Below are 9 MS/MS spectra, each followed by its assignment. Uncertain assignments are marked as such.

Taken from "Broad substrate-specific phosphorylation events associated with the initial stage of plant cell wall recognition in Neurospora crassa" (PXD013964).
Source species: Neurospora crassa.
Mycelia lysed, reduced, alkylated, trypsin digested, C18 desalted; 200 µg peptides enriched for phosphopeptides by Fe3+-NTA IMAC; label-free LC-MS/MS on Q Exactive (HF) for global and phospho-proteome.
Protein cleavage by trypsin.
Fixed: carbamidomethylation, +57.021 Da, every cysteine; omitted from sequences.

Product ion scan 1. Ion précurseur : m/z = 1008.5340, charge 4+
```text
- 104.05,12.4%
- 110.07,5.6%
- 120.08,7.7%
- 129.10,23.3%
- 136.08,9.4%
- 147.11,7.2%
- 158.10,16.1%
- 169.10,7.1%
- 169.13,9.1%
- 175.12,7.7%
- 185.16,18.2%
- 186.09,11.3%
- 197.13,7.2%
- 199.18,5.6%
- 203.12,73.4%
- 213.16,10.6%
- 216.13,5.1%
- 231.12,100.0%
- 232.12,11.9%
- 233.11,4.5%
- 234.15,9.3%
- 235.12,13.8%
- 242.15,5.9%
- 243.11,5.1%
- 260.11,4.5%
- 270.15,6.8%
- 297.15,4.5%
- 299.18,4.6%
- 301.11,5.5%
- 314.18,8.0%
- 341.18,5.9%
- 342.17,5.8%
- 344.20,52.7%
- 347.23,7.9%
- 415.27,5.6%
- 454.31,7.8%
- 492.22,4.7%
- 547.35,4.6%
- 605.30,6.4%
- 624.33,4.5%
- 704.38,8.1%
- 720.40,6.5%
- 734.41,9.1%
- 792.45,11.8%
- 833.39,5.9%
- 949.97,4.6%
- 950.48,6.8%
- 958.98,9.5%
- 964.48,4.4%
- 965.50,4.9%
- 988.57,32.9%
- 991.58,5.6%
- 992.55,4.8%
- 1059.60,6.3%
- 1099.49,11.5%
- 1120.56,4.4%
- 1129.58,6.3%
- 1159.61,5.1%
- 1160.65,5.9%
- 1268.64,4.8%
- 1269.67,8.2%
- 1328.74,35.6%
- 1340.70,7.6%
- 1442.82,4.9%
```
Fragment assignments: 147.11 [y1 +K], 234.15 [y2 +S], 347.23 [y3 +L], 547.35 [y5 +SI], 792.45 [y8 +SSA], 988.57 [y10 +PV], 1059.60 [y11 +A], 1160.65 [y12 +T], 1328.74 [y14 +PA], 231.12 [b2 +MV], 344.20 [b3 +L], 129.10 [y1-H2O], 216.13 [y2-H2O], 1129.58 [b12-H2O], 203.12 [a2], 169.10 [internal PA], 169.13 [internal VP-CO], 185.16 [internal VL-CO], 186.09 [internal GAG], 197.13 [internal VP], 213.16 [internal VL], 235.12 [internal PH], 242.15 [internal QL], 243.11 [internal GAGG], 270.15 [internal PAT], 341.18 [internal PATA], 492.22 [internal PHEQ], 605.30 [internal PHEQL], 704.38 [internal PHEQLV], 104.05 [Imm-M], 110.07 [Imm-H], 120.08 [Imm-F], 136.08 [Imm-Y]
Ranked matches:
- MVLVGAGGVPHEQLVEMADKYFSKLPATAPVSSASILSK at M+3 - more likely than not
- MVLVGAGGVPHEQ[+0.9840]LVEMADKYFSKLPATAPVSSASILSK at M+2 - less likely
Protein's organism: Neurospora crassa

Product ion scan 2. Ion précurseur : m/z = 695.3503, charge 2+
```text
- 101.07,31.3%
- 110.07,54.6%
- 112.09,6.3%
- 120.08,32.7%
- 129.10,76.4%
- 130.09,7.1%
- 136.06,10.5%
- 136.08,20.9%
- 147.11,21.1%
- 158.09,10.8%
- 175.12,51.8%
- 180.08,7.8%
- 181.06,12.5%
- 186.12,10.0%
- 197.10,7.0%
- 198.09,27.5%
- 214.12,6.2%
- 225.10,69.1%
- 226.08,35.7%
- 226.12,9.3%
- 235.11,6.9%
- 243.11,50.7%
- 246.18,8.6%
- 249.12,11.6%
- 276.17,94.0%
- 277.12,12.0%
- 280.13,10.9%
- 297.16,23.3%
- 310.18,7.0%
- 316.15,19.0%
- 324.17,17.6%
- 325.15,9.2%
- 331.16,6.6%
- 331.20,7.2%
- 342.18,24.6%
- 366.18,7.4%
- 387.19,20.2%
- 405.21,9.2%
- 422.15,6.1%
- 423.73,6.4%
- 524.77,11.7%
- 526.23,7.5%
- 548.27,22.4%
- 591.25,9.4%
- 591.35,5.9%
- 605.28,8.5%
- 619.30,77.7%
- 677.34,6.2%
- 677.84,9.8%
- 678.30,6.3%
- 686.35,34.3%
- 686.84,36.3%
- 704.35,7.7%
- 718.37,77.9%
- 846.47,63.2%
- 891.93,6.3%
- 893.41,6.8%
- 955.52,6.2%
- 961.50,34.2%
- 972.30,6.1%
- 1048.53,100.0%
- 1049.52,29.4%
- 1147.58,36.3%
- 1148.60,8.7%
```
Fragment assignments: 175.12 [y1 +R], 276.17 [y2 +T], 405.21 [y3 +E], 548.27 [y4 +E[+14.0157]], 619.30 [y5 +A], 718.37 [y6 +V], 846.47 [y7 +K], 423.73 [y7++], 961.50 [y8 +D], 1048.53 [y9 +S], 524.77 [y9++], 1147.58 [y10 +V], 243.11 [b2 +QN], 342.18 [b3 +V], 158.09 [y1-NH3], 225.10 [b2-H2O], 226.08 [b2-NH3], 324.17 [b3-H2O], 325.15 [b3-NH3], 526.23 [b5-H2O], 101.07 [a1], 686.35 [prec-H2O++], 686.84 [prec-NH3++], 186.12 [internal NV-CO], 214.12 [internal NV], 331.16 [internal SDK], 112.09 [Imm-R-NH3]
Ranked matches:
- QNVSDKVAE[+14.0157]ETR - more likely than not
- QNVSDKVAEE[+14.0157]TR - less likely
Protein's organism: Neurospora crassa

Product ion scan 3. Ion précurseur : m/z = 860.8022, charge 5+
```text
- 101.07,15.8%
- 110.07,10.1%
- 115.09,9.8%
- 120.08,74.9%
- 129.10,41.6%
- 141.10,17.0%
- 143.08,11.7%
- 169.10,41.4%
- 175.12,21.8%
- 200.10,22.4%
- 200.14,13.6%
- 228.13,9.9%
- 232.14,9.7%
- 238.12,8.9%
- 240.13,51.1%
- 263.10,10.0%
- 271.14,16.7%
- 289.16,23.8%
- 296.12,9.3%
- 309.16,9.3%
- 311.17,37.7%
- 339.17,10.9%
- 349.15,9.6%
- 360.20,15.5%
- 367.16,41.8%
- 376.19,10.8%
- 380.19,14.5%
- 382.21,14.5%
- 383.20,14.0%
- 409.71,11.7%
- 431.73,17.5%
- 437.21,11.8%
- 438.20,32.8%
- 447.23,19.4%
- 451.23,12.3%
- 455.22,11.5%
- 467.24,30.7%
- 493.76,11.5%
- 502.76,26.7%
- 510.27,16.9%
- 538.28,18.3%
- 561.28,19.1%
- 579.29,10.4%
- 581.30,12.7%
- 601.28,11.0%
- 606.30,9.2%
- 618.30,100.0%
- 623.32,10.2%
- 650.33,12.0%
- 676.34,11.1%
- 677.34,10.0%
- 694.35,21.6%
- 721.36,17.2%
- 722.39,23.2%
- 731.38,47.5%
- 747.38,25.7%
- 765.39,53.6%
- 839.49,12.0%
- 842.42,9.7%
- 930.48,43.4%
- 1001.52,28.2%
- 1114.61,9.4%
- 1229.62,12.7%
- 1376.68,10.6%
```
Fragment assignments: 175.12 [y1 +R], 289.16 [y2 +N], 437.21 [y10+++], 451.23 [b4], 731.38 [b8-H2O], 101.07 [a1], 120.08 [Imm-F]
Ranked matches:
- QPPQLGGASQQSQPSSQQSFSMSQSSQSVYRQYTDPPNR at M+1 - less likely

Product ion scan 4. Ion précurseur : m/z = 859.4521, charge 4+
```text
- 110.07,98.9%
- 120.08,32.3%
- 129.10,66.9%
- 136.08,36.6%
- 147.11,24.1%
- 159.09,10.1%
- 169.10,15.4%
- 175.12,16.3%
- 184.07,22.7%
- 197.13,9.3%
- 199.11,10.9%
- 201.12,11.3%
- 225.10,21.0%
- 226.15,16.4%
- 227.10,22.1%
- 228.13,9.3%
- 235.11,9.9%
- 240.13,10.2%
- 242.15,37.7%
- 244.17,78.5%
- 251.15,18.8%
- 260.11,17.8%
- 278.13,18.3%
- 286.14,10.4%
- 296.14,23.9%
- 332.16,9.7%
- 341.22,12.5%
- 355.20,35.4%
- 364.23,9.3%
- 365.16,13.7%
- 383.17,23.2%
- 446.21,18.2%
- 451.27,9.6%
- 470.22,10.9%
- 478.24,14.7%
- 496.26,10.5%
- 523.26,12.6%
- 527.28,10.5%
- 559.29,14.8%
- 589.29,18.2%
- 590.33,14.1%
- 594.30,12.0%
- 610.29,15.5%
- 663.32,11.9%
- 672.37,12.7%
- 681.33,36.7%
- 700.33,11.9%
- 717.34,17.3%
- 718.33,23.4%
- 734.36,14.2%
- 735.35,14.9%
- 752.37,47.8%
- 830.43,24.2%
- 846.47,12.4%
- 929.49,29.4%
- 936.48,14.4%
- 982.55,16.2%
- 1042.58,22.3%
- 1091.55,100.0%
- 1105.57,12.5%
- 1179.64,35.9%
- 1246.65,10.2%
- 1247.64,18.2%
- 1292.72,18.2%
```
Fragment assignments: 147.11 [y1 +K], 244.17 [y2 +P], 589.29 [y5 +SEE], 717.34 [y6 +Q], 830.43 [y7 +L], 929.49 [y8 +V], 1042.58 [y9 +L], 1179.64 [y10 +H], 590.33 [y10++], 1292.72 [y11 +I], 982.55 [y17++], 296.14 [b3 +ASH], 383.17 [b4 +S], 496.26 [b5 +L], 610.29 [b6 +N], 681.33 [b7 +A], 752.37 [b8 +A], 735.35 [b14++], 129.10 [y1-H2O], 226.15 [y2-H2O], 355.20 [y3-H2O], 286.14 [y5-H2O++], 278.13 [b3-H2O], 365.16 [b4-H2O], 478.24 [b5-H2O], 663.32 [b7-H2O], 332.16 [b7-H2O++], 734.36 [b8-H2O], 169.10 [internal AP], 199.11 [internal TP], 201.12 [internal SL], 225.10 [internal SH], 227.10 [internal PE], 228.13 [internal LN], 235.11 [internal AY], 240.13 [internal AAP], 242.15 [internal LQ], 251.15 [internal IH], 341.22 [internal NLL], 364.23 [internal LIH], 446.21 [internal PAYN], 470.22 [internal PEKD], 559.29 [internal PAYNL], 672.37 [internal PAYNLL], 110.07 [Imm-H], 120.08 [Imm-F], 136.08 [Imm-Y]
Ranked matches:
- ASHSLNAAPEKDFTPAYNLLIHLVLQSEEPK at M+2 - almost certain
Calculated mass: 3431.7725 Da
Protein's organism: Neurospora crassa

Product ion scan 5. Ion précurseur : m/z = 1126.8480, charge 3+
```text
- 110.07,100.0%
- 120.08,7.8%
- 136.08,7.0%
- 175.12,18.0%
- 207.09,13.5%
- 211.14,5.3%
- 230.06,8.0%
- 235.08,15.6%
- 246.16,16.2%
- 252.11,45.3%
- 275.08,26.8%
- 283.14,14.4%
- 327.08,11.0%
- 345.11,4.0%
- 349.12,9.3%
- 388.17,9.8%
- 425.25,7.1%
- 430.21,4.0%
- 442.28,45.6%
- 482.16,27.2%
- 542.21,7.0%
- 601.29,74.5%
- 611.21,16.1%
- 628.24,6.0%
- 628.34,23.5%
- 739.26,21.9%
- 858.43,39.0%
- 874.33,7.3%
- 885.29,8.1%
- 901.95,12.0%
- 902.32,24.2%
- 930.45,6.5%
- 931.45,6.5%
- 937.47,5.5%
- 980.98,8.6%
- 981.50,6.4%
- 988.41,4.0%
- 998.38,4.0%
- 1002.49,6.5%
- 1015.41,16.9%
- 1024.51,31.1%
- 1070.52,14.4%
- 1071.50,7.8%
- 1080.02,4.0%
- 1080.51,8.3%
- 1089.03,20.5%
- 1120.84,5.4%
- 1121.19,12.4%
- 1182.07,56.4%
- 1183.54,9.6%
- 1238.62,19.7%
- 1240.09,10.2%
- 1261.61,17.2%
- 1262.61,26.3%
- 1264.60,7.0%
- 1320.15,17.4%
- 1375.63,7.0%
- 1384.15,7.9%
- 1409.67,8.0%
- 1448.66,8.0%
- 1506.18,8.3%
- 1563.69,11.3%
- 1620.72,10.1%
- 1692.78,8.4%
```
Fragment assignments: 175.12 [y1 +R], 442.28 [y4 +PLG], 628.34 [y6 +GE], 858.43 [y8 +TE], 1070.52 [y10 +PD], 901.95 [y17++], 937.47 [y18++ +A], 980.98 [y19++ +S], 1024.51 [y20++ +S], 1089.03 [y21++ +E], 1182.07 [y22++ +W], 1238.62 [y23++ +I], 1320.15 [y24++ +Y], 1620.72 [y29++], 252.11 [b2 +HN], 482.16 [b4 +DD], 611.21 [b5 +E], 739.26 [b6 +Q], 902.32 [b7 +Y], 1015.41 [b8 +I], 425.25 [y4-NH3], 1080.02 [y21-H2O++], 1080.51 [y21-NH3++], 235.08 [b2-NH3], 349.12 [b3-H2O], 885.29 [b7-NH3], 998.38 [b8-NH3], 874.33 [a7], 1120.84 [prec-NH3+++], 211.14 [internal PL], 345.11 [internal NDD], 110.07 [Imm-H], 120.08 [Imm-F], 136.08 [Imm-Y], 1121.19 [prec-NH3+++ M+1]
Ranked matches:
- HNDDEQYIWESSAGGTFTIRPDTEGEPLGR at M+1 - almost certain
Calculated mass: 3376.5232 Da
Protein's organism: Neurospora crassa

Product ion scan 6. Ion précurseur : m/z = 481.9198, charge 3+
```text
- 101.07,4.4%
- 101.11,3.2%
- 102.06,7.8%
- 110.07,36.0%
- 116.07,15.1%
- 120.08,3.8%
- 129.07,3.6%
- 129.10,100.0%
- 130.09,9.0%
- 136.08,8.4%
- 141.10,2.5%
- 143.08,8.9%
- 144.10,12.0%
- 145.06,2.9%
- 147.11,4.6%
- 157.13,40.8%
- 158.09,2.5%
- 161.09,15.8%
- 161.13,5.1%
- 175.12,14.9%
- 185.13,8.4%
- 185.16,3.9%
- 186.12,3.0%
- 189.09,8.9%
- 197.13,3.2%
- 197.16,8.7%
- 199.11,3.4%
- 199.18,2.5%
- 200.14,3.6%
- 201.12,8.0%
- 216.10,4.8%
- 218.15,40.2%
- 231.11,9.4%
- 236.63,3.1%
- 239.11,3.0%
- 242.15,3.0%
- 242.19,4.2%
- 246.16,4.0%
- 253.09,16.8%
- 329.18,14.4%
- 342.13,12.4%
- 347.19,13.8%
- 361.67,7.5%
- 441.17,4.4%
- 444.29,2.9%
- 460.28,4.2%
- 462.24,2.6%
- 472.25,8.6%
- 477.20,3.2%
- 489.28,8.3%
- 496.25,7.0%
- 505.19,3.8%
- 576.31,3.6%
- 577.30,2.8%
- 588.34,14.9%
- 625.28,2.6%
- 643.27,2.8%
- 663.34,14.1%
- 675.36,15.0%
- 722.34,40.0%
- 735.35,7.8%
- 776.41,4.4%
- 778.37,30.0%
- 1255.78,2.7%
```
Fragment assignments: none
Ranked matches: no reliable match

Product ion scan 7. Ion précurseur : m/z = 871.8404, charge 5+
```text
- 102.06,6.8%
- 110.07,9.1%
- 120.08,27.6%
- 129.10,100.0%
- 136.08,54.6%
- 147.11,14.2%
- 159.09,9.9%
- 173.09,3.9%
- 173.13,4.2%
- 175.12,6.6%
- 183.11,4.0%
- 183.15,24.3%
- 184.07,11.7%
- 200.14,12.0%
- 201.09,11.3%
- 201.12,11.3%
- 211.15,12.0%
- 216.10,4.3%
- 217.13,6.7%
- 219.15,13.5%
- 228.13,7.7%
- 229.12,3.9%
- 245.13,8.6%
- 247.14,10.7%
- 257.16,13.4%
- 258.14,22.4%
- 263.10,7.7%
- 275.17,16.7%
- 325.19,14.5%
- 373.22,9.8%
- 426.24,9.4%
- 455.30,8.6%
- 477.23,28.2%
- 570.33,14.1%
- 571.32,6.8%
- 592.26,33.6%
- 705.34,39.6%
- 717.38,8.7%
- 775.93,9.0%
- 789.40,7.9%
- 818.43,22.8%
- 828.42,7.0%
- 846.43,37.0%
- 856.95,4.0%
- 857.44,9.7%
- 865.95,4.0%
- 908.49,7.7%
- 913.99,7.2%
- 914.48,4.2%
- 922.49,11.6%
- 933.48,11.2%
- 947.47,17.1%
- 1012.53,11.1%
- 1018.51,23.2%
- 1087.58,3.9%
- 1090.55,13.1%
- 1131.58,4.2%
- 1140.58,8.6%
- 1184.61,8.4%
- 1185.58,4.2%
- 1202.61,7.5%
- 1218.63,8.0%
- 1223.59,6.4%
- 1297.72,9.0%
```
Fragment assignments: 147.11 [y1 +K], 275.17 [y2 +Q], 477.23 [y4 +SD], 592.26 [y5 +D], 705.34 [y6 +L], 818.43 [y7 +L], 947.47 [y8 +E], 1018.51 [y9 +A], 1131.58 [y10 +L], 1202.61 [y11 +A], 455.30 [b4], 570.33 [b5 +D], 717.38 [b6 +F], 846.43 [b7 +E], 1090.55 [b9 +PF], 1218.63 [b10 +K], 865.95 [b15++], 922.49 [b16++ +L], 1140.58 [b19++ +YLC], 129.10 [y1-H2O], 257.16 [y2-H2O], 258.14 [y2-NH3], 1184.61 [y11-H2O], 1185.58 [y11-NH3], 211.15 [b2-NH3], 325.19 [b3-NH3], 219.15 [b4-H2O++], 828.42 [b7-H2O], 856.95 [b15-H2O++], 857.44 [b15-NH3++], 913.99 [b16-NH3++], 173.09 [internal EA-CO], 173.13 [internal SL-CO], 183.11 [internal SL-H2O], 200.14 [internal NI-CO], 201.09 [internal EA], 201.12 [internal SL], 216.10 [internal NT], 217.13 [internal PF-CO], 228.13 [internal NI], 229.12 [internal ID], 245.13 [internal PF], 263.10 [internal DF], 373.22 [internal PFK], 426.24 [internal PINT], 102.06 [Imm-E], 110.07 [Imm-H], 120.08 [Imm-F], 136.08 [Imm-Y]
Ranked matches:
- KVNIDFEPFKPINTSLYLCDNKFHTEALAELLDSDQK at M+2 - more likely than not
- KVNIDFEPFKPINTSLYLCDN[+0.9840]KFHTEALAELLDSDQK at M+1 - less likely
Protein's organism: Neurospora crassa

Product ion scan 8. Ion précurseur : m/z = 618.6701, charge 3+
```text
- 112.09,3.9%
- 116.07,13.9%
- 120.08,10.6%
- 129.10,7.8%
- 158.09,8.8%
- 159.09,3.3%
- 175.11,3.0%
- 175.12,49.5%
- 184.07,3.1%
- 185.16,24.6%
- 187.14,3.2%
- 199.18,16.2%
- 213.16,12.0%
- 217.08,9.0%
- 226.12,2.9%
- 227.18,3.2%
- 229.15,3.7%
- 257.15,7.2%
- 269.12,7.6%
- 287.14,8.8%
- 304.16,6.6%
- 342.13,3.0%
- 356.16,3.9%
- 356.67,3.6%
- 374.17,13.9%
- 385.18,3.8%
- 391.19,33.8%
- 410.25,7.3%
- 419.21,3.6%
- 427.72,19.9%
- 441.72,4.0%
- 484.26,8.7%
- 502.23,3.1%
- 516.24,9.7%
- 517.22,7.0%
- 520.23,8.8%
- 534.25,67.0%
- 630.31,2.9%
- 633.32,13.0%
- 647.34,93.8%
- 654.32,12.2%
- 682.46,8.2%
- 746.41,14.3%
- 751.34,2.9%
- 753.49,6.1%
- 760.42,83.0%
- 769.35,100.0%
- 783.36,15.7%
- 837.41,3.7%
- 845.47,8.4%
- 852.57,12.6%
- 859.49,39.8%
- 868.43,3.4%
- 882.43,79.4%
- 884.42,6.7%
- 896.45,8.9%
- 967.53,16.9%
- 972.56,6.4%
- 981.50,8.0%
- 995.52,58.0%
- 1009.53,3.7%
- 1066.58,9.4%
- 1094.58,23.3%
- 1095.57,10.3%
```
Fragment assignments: 175.12 [y1 +R], 304.16 [y2 +E], 391.19 [y3 +S], 534.25 [y4 +E[+14.0157]], 647.34 [y5 +L], 760.42 [y6 +L], 859.49 [y7 +V], 410.25 [b4], 654.32 [b6 +ED], 769.35 [b7 +D], 385.18 [b7++], 882.43 [b8 +I], 441.72 [b8++], 995.52 [b9 +L], 1094.58 [b10 +V], 158.09 [y1-NH3], 287.14 [y2-NH3], 374.17 [y3-NH3], 516.24 [y4-H2O], 517.22 [y4-NH3], 630.31 [y5-NH3], 751.34 [b7-H2O], 185.16 [internal LV-CO], 199.18 [internal IL-CO], 213.16 [internal LV], 217.08 [internal SE], 227.18 [internal IL], 229.15 [internal LE[+14.0157]-CO], 257.15 [internal LE[+14.0157]], 112.09 [Imm-R-NH3]
Ranked matches:
- GPVREDDILVLLE[+14.0157]SER - highly likely
Calculated mass: 1852.9894 Da
Protein's organism: Neurospora crassa

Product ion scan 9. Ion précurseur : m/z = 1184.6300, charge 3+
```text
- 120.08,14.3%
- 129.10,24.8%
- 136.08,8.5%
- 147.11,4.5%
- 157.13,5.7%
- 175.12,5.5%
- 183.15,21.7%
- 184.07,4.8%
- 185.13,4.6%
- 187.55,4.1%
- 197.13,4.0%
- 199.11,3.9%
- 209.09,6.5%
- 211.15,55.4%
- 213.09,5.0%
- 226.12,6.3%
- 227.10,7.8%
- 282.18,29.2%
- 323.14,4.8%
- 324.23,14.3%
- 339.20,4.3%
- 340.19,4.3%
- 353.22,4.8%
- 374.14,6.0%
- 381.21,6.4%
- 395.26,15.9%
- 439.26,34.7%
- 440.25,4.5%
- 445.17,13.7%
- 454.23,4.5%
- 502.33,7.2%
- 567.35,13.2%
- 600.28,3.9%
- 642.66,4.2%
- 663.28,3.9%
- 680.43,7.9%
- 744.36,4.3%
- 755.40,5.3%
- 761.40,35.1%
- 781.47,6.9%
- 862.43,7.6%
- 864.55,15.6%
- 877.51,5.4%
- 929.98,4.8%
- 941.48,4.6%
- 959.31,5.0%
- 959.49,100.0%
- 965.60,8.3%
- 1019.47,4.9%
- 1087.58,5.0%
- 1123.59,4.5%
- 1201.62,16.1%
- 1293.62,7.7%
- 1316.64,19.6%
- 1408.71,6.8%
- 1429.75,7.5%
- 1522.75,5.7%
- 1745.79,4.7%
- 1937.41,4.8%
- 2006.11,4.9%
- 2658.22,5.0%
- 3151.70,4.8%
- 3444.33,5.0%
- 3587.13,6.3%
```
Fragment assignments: 175.12 [y1 +R], 761.40 [y7], 381.21 [y7++], 862.43 [y8 +T], 959.49 [y9 +P], 1087.58 [y10 +K], 1201.62 [y11 +N], 1316.64 [y12 +D], 1429.75 [y13 +L], 1293.62 [y23++], 185.13 [b2 +AL], 282.18 [b3 +P], 395.26 [b4 +L], 864.55 [b8], 965.60 [b9 +T], 744.36 [y7-NH3], 941.48 [y9-H2O], 157.13 [a2], 183.15 [internal LP-CO], 199.11 [internal TP], 209.09 [internal PE-H2O], 211.15 [internal LP], 227.10 [internal PE], 324.23 [internal LPL], 340.19 [internal PEI], 439.26 [internal PLID], 567.35 [internal PLIDK], 680.43 [internal PLIDKL], 136.08 [Imm-Y]
Ranked matches:
- ALPLIDKLTPEIMEEIESVLDNKPTPPATYGR at M+1 - highly likely
Calculated mass: 3549.8640 Da
Protein's organism: Neurospora crassa